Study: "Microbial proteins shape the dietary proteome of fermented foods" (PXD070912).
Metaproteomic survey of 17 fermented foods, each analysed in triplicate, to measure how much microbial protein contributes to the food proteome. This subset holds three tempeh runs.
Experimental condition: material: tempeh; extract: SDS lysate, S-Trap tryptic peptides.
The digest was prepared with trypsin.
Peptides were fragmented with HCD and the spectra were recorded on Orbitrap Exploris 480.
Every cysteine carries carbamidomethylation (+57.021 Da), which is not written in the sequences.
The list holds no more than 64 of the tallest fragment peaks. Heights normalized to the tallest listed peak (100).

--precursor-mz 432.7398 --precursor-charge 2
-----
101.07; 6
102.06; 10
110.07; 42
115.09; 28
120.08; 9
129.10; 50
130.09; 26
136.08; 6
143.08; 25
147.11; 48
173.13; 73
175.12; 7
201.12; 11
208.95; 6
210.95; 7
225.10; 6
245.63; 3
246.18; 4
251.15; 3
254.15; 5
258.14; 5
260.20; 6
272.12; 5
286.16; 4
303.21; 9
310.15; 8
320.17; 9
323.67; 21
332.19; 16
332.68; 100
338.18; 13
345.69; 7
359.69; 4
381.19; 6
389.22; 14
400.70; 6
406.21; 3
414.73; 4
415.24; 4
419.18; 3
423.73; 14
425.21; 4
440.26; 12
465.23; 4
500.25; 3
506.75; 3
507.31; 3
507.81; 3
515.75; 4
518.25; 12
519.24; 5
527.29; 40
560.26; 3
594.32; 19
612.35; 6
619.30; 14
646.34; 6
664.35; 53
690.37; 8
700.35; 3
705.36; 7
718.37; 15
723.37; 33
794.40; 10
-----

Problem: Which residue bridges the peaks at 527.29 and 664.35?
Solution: The difference is 137.06, which corresponds to histidine (H), residue mass 137.06.

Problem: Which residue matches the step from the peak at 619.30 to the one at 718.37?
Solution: A gap of 99.07 fits valine (V), residue mass 99.07.

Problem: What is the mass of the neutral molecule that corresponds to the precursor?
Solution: Neutral mass = 2 × (m/z − 1.00728) = 863.465 Da.

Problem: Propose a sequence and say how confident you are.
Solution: SLHSHGVK (0.99)

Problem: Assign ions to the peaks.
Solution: [(110.07, "H immonium"), (129.10, "y1-H2O"), (130.09, "y1-NH3"), (147.11, "y1"), (173.13, "a2"), (201.12, "b2"), (225.10, "int HS"), (246.18, "y2"), (251.15, "int LH"), (310.15, "b6 2+"), (320.17, "b3-H2O"), (323.67, "y6-H2O 2+"), (332.68, "y6 2+"), (338.18, "b3"), (359.69, "b7 2+"), (381.19, "int SHGV"), (389.22, "y7 2+"), (419.18, "int HSHG"), (423.73, "p-H2O 2+"), (425.21, "b4"), (440.26, "y4"), (527.29, "y5"), (619.30, "b6"), (646.34, "y6-H2O"), (664.35, "y6"), (690.37, "a7"), (700.35, "b7-H2O"), (718.37, "b7")]

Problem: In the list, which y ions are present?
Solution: y1, y2, y4, y5, y6 and y7.

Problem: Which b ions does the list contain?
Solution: b2, b3, b4, b6 and b7.

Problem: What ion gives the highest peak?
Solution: m/z 332.68 is labelled y6 2+, which refers to the last 6 residues (HSHGVK), charge 2+.

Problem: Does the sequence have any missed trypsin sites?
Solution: Missed sites: 0.